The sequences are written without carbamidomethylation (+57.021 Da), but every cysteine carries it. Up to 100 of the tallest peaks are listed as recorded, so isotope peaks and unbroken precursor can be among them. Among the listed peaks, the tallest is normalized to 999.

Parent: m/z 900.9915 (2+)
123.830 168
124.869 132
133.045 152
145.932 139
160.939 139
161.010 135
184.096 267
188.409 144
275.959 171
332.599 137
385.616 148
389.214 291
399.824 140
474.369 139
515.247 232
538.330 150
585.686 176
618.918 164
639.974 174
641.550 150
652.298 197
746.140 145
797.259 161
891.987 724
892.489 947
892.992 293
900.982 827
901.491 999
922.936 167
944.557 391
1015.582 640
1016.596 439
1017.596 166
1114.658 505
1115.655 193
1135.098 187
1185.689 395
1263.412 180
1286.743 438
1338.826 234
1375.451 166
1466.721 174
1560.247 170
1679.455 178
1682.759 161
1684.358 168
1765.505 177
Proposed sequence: QTGK[Succinyl]TAVALDTILNQK
Match probability: 0.90
Modifications: succinylation on K4
Chemical formula: C77H133N21O28
Calculated monoisotopic mass: 1799.9629 Da
Precursor error: +3.1 ppm
Backbone bonds with an ion: 6 of 15
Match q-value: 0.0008
Protein match: ATP synthase subunit alpha, mitochondrial (ATP1, P07251)
Taxon: Saccharomyces cerevisiae
Precursor neutral mass: 1799.968 Da
Residues the ladder does not order: Q1-K4, L9-L13, N14-K16
Ion assignments: {"892.489": "parent-17^2", "891.987": "parent-18^2", "1015.582": "y9", "1114.658": "y10", "1286.743": "y12", "1185.689": "y11", "944.557": "y8", "892.992": "parent-17^2 isotope", "389.214": "y3", "515.247": "b4", "1115.655": "y10 isotope"}

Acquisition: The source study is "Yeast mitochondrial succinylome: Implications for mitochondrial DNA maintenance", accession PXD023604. Sample source (organism): Saccharomyces cerevisiae. Mitoplast proteins acetone-precipitated, reduced, alkylated, trypsin-digested, oxidised with H2O2, C18 SPE; 5% kept for protein background, 95% enriched with anti-succinyllysine antibody resin; LC-MS/MS on LTQ Orbitrap Elite. The sample: material: mitochondria (mitoplasts); genotype: wild type; extract: anti-succinyllysine enrichment. Digestion was done with trypsin. For these measurements the instrument was LTQ Orbitrap Elite and fragmentation was done by HCD.